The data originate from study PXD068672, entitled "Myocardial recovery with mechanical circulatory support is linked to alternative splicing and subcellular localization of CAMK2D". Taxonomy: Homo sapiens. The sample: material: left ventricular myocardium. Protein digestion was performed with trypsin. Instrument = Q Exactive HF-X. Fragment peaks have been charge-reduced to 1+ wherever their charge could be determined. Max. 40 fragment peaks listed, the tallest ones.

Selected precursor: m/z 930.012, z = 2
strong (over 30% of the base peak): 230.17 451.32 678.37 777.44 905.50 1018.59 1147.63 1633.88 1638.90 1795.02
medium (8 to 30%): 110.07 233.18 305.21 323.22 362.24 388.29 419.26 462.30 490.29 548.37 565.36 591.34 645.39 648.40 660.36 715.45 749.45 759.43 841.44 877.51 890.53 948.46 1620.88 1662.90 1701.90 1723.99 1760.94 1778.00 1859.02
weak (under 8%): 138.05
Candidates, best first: {"(+304.21)-GGATSVQIEM(+15.99)NK(+304.21)": "near certain, 99%"}
Mods: a TMTpro tag on the N-terminus, oxidation on M10 and a TMTpro tag on K12
Elemental formula: C66[13C]14H137N17[15N]4O26S
Calculated monoisotopic mass: 1858.0115 Da
Backbone bonds with an ion: 11 of 11
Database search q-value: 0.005
Measured neutral mass: 1858.009 Da
Residues the ladder does not order: none
Marked peaks: y1 at 451.32, y2 at 565.36, y4 at 841.44, b1 at 362.24, b2 at 419.26, b3 at 490.29, b4 at 591.34, b5 at 678.37, b6 at 777.44, b7 at 905.50, b8 at 1018.59, b9 at 1147.63, y3-CH4SO at 648.40, y5-CH4SO at 890.53, b5-H2O at 660.36, b6-H2O at 759.43, a3 at 462.30, a6 at 749.45, a7 at 877.51, parent at 1859.02, cleaved tag at 305.21